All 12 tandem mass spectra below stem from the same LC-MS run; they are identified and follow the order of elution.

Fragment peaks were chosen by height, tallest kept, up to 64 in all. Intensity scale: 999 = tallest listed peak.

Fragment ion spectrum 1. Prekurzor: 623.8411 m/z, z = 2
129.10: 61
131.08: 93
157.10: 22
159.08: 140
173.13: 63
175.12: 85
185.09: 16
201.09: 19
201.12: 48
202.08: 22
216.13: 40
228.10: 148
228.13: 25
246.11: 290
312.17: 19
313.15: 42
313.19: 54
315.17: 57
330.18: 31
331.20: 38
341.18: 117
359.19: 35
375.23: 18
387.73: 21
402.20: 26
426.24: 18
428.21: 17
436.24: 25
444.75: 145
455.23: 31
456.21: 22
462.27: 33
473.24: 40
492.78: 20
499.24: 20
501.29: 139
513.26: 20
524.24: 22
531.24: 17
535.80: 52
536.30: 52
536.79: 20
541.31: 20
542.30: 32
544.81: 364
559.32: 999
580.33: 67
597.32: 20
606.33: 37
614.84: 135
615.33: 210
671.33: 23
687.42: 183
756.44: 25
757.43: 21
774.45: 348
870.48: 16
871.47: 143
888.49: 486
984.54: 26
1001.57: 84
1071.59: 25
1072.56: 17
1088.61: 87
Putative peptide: SASLNSKPSSLR [99%]
Marked peaks: 175.12 is y1 | 375.23 is y3 | 462.27 is y4 | 559.32 is y5 | 687.42 is y6 | 774.45 is y7 | 387.73 is y7++ | 888.49 is y8 | 444.75 is y8++ | 1001.57 is y9 | 501.29 is y9++ | 1088.61 is y10 | 544.81 is y10++ | 580.33 is y11++ | 159.08 is b2 | 246.11 is b3 | 359.19 is b4 | 473.24 is b5 | 1072.56 is b11 | 536.79 is b11++ | 541.31 is y5-H2O | 542.30 is y5-NH3 | 756.44 is y7-H2O | 757.43 is y7-NH3 | 870.48 is y8-H2O | 871.47 is y8-NH3 | 436.24 is y8-NH3++ | 984.54 is y9-NH3 | 492.78 is y9-NH3++ | 535.80 is y10-H2O++ | 536.30 is y10-NH3++ | 228.10 is b3-H2O | 341.18 is b4-H2O | 455.23 is b5-H2O | 456.21 is b5-NH3 | 671.33 is b7-NH3 | 428.21 is b9-NH3++ | 131.08 is a2 | 331.20 is a4 | 614.84 is p-H2O++ | 615.33 is p-NH3++ | 157.10 is int PS-CO | 173.13 is int SL-CO | 185.09 is int PS | 201.12 is int SL | 202.08 is int NS | 216.13 is int SK | 228.13 is int LN | 312.17 is int NSK-H2O | 313.19 is int SKP | 315.17 is int SLN | 330.18 is int NSK | 402.20 is int SLNS

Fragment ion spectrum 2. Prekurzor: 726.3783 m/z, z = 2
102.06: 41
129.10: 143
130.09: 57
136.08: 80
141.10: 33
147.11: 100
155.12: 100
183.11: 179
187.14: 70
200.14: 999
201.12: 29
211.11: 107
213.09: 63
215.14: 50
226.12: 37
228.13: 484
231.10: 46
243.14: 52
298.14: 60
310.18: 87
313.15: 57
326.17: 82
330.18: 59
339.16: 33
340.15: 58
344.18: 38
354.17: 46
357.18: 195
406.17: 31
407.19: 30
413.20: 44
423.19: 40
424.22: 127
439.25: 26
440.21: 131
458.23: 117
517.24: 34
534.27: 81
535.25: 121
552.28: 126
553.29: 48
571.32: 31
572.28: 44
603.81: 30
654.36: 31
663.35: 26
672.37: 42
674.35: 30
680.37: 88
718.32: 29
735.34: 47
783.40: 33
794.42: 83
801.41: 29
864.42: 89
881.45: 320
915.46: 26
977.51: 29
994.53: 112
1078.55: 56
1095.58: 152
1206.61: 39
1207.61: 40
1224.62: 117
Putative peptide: NLETISNKQNYK [99%]
Marked peaks: 147.11 is y1 | 310.18 is y2 | 424.22 is y3 | 552.28 is y4 | 680.37 is y5 | 794.42 is y6 | 881.45 is y7 | 994.53 is y8 | 1095.58 is y9 | 1224.62 is y10 | 228.13 is b2 | 357.18 is b3 | 458.23 is b4 | 129.10 is y1-H2O | 130.09 is y1-NH3 | 407.19 is y3-NH3 | 534.27 is y4-H2O | 535.25 is y4-NH3 | 663.35 is y5-NH3 | 864.42 is y7-NH3 | 977.51 is y8-NH3 | 1078.55 is y9-NH3 | 1206.61 is y10-H2O | 1207.61 is y10-NH3 | 603.81 is y10-H2O++ | 211.11 is b2-NH3 | 339.16 is b3-H2O | 340.15 is b3-NH3 | 440.21 is b4-H2O | 553.29 is b5-H2O | 200.14 is a2 | 183.11 is int IS-H2O | 187.14 is int TI-CO | 201.12 is int IS | 213.09 is int ET-H2O | 215.14 is int TI | 231.10 is int ET | 326.17 is int LET-H2O | 330.18 is int SNK | 344.18 is int LET | 406.17 is int QNY | 102.06 is immonium E | 136.08 is immonium Y

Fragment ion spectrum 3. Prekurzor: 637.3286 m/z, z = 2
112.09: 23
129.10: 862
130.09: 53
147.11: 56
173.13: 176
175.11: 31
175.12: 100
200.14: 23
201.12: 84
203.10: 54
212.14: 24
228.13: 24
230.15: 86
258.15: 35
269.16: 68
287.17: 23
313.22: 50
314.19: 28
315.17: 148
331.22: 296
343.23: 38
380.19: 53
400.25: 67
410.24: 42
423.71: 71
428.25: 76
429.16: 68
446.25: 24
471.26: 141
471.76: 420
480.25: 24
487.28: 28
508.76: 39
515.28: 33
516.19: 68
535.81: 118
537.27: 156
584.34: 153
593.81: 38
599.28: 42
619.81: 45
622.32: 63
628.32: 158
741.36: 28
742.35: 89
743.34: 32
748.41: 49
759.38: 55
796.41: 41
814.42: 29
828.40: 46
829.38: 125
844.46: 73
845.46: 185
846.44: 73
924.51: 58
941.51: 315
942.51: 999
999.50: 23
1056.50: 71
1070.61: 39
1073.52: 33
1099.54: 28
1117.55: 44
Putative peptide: SLGGISPSEDRR [99%]
Marked peaks: 175.12 is y1 | 331.22 is y2 | 446.25 is y3 | 759.38 is y6 | 380.19 is y6++ | 423.71 is y7++ | 480.25 is y8++ | 508.76 is y9++ | 1073.52 is y10 | 537.27 is y10++ | 593.81 is y11++ | 201.12 is b2 | 258.15 is b3 | 315.17 is b4 | 428.25 is b5 | 515.28 is b6 | 828.40 is b9 | 1099.54 is b11 | 314.19 is y2-NH3 | 741.36 is y6-H2O | 742.35 is y6-NH3 | 829.38 is y7-NH3 | 999.50 is y9-NH3 | 1056.50 is y10-NH3 | 410.24 is b5-H2O | 173.13 is a2 | 230.15 is a3 | 287.17 is a4 | 400.25 is a5 | 628.32 is p-H2O++ | 228.13 is int LGG | 429.16 is int PSED | 112.09 is immonium R-NH3
Likely co-fragmented peptide: TTKPPYPGSPVK/2 at m/z 636.35, with 147.11 is y1 | 203.10 is b2 | 343.23 is y3 | 487.28 is y5 | 584.34 is y6 | 844.46 is y8 | 941.51 is y9

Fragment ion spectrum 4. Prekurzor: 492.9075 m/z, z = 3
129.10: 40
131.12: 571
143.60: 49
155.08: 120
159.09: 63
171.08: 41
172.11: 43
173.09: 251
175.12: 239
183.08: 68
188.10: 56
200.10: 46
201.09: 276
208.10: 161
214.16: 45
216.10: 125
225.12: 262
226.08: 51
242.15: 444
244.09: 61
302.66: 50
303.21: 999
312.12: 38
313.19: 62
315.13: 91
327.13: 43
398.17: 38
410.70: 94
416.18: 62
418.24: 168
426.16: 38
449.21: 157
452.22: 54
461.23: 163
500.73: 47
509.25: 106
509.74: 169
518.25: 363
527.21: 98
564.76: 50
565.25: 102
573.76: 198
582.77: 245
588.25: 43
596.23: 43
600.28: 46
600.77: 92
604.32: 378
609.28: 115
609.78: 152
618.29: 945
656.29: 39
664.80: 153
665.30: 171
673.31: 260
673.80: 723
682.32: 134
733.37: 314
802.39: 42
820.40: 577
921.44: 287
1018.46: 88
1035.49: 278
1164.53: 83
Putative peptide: LQAENTSEWDKR [99%]
Marked peaks: 175.12 is y1 | 303.21 is y2 | 418.24 is y3 | 604.32 is y4 | 302.66 is y4++ | 733.37 is y5 | 820.40 is y6 | 410.70 is y6++ | 921.44 is y7 | 461.23 is y7++ | 1035.49 is y8 | 518.25 is y8++ | 1164.53 is y9 | 582.77 is y9++ | 618.29 is y10++ | 682.32 is y11++ | 242.15 is b2 | 313.19 is b3 | 143.60 is y2-NH3++ | 802.39 is y6-H2O | 452.22 is y7-H2O++ | 1018.46 is y8-NH3 | 509.74 is y8-NH3++ | 573.76 is y9-H2O++ | 609.28 is y10-H2O++ | 609.78 is y10-NH3++ | 673.31 is y11-H2O++ | 673.80 is y11-NH3++ | 225.12 is b2-NH3 | 214.16 is a2 | 172.11 is int QA-CO | 173.09 is int AE-CO | 183.08 is int AE-H2O | 188.10 is int NT-CO | 200.10 is int QA | 201.09 is int AE | 216.10 is int NT | 226.08 is int EN-H2O | 244.09 is int EN | 315.13 is int AEN | 416.18 is int AENT | 159.09 is immonium W

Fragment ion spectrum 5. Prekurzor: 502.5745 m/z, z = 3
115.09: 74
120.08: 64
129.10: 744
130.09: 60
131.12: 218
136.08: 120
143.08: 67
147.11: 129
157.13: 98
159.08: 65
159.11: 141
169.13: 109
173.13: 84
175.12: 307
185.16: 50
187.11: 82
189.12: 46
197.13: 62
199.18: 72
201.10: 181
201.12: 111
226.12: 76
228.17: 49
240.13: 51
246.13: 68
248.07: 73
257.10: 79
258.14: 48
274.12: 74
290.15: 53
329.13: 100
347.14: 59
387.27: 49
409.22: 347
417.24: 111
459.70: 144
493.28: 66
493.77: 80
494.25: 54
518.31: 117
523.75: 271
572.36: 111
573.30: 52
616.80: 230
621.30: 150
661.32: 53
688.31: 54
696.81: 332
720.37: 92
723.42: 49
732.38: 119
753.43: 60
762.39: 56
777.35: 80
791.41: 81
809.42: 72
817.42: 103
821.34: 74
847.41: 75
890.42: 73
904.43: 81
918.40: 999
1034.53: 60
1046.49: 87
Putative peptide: LC[+57.0215]SVKPC[+57.0215]EDIER [99%]
Marked peaks: 175.12 is y1 | 417.24 is y3 | 661.32 is y5 | 821.34 is y6 | 918.40 is y7 | 459.70 is y7++ | 1046.49 is y8 | 523.75 is y8++ | 616.80 is y10++ | 696.81 is y11++ | 274.12 is b2 | 688.31 is y11-NH3++ | 246.13 is a2 | 329.13 is int C[+57.0215]SV-H2O | 347.14 is int C[+57.0215]SV

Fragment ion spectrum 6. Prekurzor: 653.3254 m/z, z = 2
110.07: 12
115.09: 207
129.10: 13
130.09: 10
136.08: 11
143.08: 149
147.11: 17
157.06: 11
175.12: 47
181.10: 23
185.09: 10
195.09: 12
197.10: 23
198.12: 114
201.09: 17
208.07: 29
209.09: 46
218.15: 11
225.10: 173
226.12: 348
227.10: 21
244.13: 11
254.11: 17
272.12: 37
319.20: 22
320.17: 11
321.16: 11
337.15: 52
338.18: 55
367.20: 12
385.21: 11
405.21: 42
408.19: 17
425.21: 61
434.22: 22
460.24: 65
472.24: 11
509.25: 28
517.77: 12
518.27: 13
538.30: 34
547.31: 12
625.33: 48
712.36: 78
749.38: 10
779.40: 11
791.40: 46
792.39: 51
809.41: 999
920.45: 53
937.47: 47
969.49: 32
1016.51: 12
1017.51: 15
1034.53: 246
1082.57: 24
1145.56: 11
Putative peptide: AAEPQPSSLSYR [99%]
Marked peaks: 175.12 is y1 | 338.18 is y2 | 425.21 is y3 | 538.30 is y4 | 625.33 is y5 | 712.36 is y6 | 809.41 is y7 | 405.21 is y7++ | 937.47 is y8 | 1034.53 is y9 | 517.77 is y9++ | 143.08 is b2 | 272.12 is b3 | 320.17 is y2-H2O | 321.16 is y2-NH3 | 408.19 is y3-NH3 | 791.40 is y7-H2O | 792.39 is y7-NH3 | 920.45 is y8-NH3 | 460.24 is y8-H2O++ | 1016.51 is y9-H2O | 1017.51 is y9-NH3 | 509.25 is y9-NH3++ | 1145.56 is y10-H2O | 254.11 is b3-H2O | 115.09 is a2 | 244.13 is a3 | 185.09 is int PS | 198.12 is int PQ-CO | 201.09 is int AE | 209.09 is int EP-H2O | 226.12 is int PQ | 227.10 is int EP | 385.21 is int PSSL | 472.24 is int PSSLS | 136.08 is immonium Y | 518.27 is y9++ iso1

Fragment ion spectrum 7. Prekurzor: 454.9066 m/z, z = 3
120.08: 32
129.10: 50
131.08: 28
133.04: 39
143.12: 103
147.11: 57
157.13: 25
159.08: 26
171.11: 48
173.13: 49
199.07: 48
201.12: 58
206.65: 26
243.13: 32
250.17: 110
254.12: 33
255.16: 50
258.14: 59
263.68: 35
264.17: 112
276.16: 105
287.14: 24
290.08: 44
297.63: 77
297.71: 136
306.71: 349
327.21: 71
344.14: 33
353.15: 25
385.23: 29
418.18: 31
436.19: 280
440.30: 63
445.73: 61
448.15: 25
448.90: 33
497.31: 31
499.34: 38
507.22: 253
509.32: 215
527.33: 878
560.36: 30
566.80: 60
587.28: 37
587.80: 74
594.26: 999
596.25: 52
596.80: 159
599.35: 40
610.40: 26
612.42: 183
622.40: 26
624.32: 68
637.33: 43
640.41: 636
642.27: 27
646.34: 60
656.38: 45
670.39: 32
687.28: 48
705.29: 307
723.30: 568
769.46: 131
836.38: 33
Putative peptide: AVRISIESAC[+57.0215]EK [99%]
Marked peaks: 147.11 is y1 | 276.16 is y2 | 436.19 is y3 | 507.22 is y4 | 254.12 is y4++ | 594.26 is y5 | 297.63 is y5++ | 723.30 is y6 | 836.38 is y7 | 596.80 is y10++ | 646.34 is y11++ | 171.11 is b2 | 327.21 is b3 | 440.30 is b4 | 527.33 is b5 | 264.17 is b5++ | 640.41 is b6 | 769.46 is b7 | 385.23 is b7++ | 129.10 is y1-H2O | 258.14 is y2-H2O | 418.18 is y3-H2O | 705.29 is y6-H2O | 353.15 is y6-H2O++ | 587.80 is y10-H2O++ | 637.33 is y11-H2O++ | 509.32 is b5-H2O | 255.16 is b5-H2O++ | 622.40 is b6-H2O | 143.12 is a2 | 499.34 is a5 | 612.42 is a6 | 448.90 is p-H2O+++ | 131.08 is int SA-CO | 159.08 is int SA | 173.13 is int IS-CO | 201.12 is int IS | 243.13 is int IE | 290.08 is int C[+57.0215]E | 448.15 is int ESAC[+57.0215] | 133.04 is immonium C(cam)

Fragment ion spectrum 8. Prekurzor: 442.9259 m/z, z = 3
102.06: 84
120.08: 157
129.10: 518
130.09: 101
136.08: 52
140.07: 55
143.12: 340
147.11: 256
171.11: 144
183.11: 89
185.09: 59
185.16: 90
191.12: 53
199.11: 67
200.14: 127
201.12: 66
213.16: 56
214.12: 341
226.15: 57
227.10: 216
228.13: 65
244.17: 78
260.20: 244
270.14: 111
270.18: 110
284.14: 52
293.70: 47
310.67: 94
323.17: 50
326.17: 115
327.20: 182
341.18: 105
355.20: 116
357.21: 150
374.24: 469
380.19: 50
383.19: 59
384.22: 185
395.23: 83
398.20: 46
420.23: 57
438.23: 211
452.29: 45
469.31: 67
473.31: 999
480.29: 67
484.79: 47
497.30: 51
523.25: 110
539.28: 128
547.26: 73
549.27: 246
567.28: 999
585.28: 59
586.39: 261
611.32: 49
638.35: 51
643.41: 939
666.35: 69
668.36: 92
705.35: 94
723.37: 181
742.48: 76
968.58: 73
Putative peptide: ETKPEVGLVNIK [99%]
Marked peaks: 147.11 is y1 | 260.20 is y2 | 374.24 is y3 | 473.31 is y4 | 586.39 is y5 | 293.70 is y5++ | 643.41 is y6 | 742.48 is y7 | 968.58 is y9 | 484.79 is y9++ | 585.28 is b5 | 129.10 is y1-H2O | 130.09 is y1-NH3 | 357.21 is y3-NH3 | 341.18 is b3-H2O | 438.23 is b4-H2O | 567.28 is b5-H2O | 284.14 is b5-H2O++ | 666.35 is b6-H2O | 723.37 is b7-H2O | 102.06 is a1 | 143.12 is int GL-CO | 171.11 is int GL | 185.16 is int LV-CO | 199.11 is int PE-CO | 200.14 is int NI-CO | 213.16 is int LV | 214.12 is int VN | 226.15 is int KP | 227.10 is int PE | 228.13 is int NI | 270.18 is int VGL | 326.17 is int PEV | 327.20 is int TKP | 355.20 is int KPE | 384.22 is int GLVN

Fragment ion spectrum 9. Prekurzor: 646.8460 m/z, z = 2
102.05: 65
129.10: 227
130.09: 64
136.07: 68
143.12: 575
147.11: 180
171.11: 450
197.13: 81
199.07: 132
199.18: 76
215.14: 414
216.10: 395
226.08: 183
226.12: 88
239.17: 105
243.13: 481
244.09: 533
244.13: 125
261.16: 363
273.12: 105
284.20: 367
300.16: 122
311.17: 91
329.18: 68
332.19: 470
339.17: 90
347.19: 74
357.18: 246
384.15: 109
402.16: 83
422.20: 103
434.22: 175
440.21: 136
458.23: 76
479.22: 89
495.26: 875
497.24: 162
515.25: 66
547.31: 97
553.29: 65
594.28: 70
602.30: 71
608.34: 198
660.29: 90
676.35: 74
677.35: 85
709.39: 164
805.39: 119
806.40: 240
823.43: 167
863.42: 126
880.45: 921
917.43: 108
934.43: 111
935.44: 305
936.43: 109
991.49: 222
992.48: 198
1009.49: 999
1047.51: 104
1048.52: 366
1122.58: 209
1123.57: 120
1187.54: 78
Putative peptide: GLIEGNTIYANK [99%]
Marked peaks: 147.11 is y1 | 261.16 is y2 | 332.19 is y3 | 495.26 is y4 | 608.34 is y5 | 709.39 is y6 | 823.43 is y7 | 880.45 is y8 | 1009.49 is y9 | 1122.58 is y10 | 171.11 is b2 | 284.20 is b3 | 129.10 is y1-H2O | 130.09 is y1-NH3 | 244.13 is y2-NH3 | 806.40 is y7-NH3 | 863.42 is y8-NH3 | 991.49 is y9-H2O | 992.48 is y9-NH3 | 143.12 is a2 | 197.13 is int TI-H2O | 215.14 is int TI | 216.10 is int NT | 243.13 is int IE | 273.12 is int GNT | 300.16 is int IEG | 311.17 is int NTI-H2O | 329.18 is int NTI | 402.16 is int EGNT | 102.05 is immonium E | 136.07 is immonium Y

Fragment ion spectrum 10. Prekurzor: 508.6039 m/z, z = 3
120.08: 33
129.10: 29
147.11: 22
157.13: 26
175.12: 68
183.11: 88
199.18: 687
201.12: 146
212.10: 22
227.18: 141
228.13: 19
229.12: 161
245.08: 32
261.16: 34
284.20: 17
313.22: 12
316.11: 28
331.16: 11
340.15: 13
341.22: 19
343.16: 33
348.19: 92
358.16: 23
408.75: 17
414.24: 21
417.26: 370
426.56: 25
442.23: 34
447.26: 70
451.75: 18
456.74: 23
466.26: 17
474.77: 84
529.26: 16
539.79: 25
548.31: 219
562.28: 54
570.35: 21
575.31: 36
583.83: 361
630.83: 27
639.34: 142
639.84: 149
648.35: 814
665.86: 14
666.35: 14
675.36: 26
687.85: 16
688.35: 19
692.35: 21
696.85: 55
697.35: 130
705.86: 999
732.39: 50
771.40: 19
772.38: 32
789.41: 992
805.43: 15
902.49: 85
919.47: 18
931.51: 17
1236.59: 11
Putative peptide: LDEAFDFVKQRR [99%]
Marked peaks: 175.12 is y1 | 417.26 is y6++ | 474.77 is y7++ | 548.31 is y8++ | 583.83 is y9++ | 648.35 is y10++ | 705.86 is y11++ | 229.12 is b2 | 358.16 is b3 | 570.35 is y4-NH3 | 408.75 is y6-NH3++ | 931.51 is y7-NH3 | 466.26 is y7-NH3++ | 539.79 is y8-NH3++ | 575.31 is y9-NH3++ | 639.34 is y10-H2O++ | 639.84 is y10-NH3++ | 696.85 is y11-H2O++ | 697.35 is y11-NH3++ | 340.15 is b3-H2O | 201.12 is a2 | 245.08 is int DE | 316.11 is int DEA | 120.08 is immonium F

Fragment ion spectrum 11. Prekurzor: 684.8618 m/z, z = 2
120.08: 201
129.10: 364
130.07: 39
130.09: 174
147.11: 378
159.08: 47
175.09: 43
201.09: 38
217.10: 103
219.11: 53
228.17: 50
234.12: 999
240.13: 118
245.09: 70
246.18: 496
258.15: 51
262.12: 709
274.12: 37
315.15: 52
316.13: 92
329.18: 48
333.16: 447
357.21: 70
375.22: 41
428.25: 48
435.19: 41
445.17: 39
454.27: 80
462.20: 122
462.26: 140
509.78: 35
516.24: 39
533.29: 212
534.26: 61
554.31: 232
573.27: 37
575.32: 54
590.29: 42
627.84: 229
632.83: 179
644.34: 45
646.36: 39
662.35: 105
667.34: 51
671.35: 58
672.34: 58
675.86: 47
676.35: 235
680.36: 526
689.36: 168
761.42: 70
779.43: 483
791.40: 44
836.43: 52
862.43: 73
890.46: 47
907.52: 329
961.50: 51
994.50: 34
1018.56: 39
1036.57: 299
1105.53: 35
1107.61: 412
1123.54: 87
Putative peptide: NFAEKVFASEVK [99%]
Marked peaks: 147.11 is y1 | 246.18 is y2 | 375.22 is y3 | 462.26 is y4 | 533.29 is y5 | 680.36 is y6 | 779.43 is y7 | 907.52 is y8 | 454.27 is y8++ | 1036.57 is y9 | 1107.61 is y10 | 554.31 is y10++ | 627.84 is y11++ | 262.12 is b2 | 333.16 is b3 | 462.20 is b4 | 590.29 is b5 | 689.36 is b6 | 836.43 is b7 | 994.50 is b9 | 1123.54 is b10 | 129.10 is y1-H2O | 130.09 is y1-NH3 | 228.17 is y2-H2O | 357.21 is y3-H2O | 662.35 is y6-H2O | 761.42 is y7-H2O | 1018.56 is y9-H2O | 509.78 is y9-H2O++ | 245.09 is b2-NH3 | 315.15 is b3-H2O | 316.13 is b3-NH3 | 445.17 is b4-NH3 | 573.27 is b5-NH3 | 671.35 is b6-H2O | 672.34 is b6-NH3 | 1105.53 is b10-H2O | 234.12 is a2 | 675.86 is p-H2O++ | 676.35 is p-NH3++ | 159.08 is int AS | 201.09 is int AE | 219.11 is int FA | 240.13 is int EK-H2O | 258.15 is int EK | 329.18 is int AEK | 428.25 is int AEKV | 435.19 is int FASE | 120.08 is immonium F

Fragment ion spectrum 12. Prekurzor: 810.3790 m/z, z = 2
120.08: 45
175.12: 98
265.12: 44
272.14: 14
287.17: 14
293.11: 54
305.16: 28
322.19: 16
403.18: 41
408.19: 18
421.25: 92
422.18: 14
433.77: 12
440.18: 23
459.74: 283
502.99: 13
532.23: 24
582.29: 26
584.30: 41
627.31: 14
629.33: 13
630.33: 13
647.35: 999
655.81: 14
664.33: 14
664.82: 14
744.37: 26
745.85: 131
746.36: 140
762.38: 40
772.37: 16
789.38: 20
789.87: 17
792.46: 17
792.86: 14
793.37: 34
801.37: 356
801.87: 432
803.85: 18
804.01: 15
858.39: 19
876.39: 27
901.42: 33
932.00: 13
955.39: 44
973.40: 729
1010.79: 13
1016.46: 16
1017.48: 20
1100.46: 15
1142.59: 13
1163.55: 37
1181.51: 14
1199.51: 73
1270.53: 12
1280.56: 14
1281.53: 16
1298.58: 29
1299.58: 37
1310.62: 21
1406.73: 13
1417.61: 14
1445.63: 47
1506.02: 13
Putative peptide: EYFFDRDPEVFR [99%]
Marked peaks: 175.12 is y1 | 322.19 is y2 | 421.25 is y3 | 647.35 is y5 | 762.38 is y6 | 459.74 is y7++ | 664.33 is y10++ | 745.85 is y11++ | 293.11 is b2 | 440.18 is b3 | 858.39 is b6 | 973.40 is b7 | 1199.51 is b9 | 1298.58 is b10 | 1445.63 is b11 | 305.16 is y2-NH3 | 629.33 is y5-H2O | 630.33 is y5-NH3 | 744.37 is y6-H2O | 1016.46 is y8-NH3 | 1163.55 is y9-NH3 | 1310.62 is y10-NH3 | 655.81 is y10-NH3++ | 422.18 is b3-H2O | 955.39 is b7-H2O | 1181.51 is b9-H2O | 1280.56 is b10-H2O | 1281.53 is b10-NH3 | 265.12 is a2 | 801.37 is p-H2O++ | 801.87 is p-NH3++ | 272.14 is int DR | 120.08 is immonium F | 746.36 is y11++ iso1 | 1299.58 is b10 iso1

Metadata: Acquired with HCD fragmentation. Source: synthetic peptides.